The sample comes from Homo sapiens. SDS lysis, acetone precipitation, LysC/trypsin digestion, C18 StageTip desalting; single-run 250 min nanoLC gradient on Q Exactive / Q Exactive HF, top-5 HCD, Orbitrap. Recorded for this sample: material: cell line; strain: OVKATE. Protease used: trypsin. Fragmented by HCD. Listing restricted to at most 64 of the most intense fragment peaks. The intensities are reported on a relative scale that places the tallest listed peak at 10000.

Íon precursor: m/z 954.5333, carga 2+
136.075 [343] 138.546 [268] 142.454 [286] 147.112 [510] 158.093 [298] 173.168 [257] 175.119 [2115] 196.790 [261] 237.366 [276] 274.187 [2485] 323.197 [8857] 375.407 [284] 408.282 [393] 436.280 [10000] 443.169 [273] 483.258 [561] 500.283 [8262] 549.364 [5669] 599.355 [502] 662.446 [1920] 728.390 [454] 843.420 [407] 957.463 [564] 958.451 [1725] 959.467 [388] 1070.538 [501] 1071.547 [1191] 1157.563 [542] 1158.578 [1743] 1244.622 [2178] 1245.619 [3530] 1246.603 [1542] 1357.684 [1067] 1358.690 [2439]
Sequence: LIPLLLSSLN[+0.9840]DEVPEVR 0.90
Mods: deamidation on N10
Calculated monoisotopic mass: 1907.0615 Da
From protein: Dynein axonemal assembly factor 5 (DNAAF5, Q86Y56)
Protein's organism: Homo sapiens
Stretches of unproven order: L1-L5, P14-E15
Ion assignments: 158.09 [y1-NH3], 175.12 [y1], 274.19 [y2], 483.26 [y4-NH3], 500.28 [y4], 599.36 [y5], 728.39 [y6], 843.42 [y7], 958.45 [y8], 1071.55 [y9], 1158.58 [y10], 1245.62 [y11], 1358.69 [y12]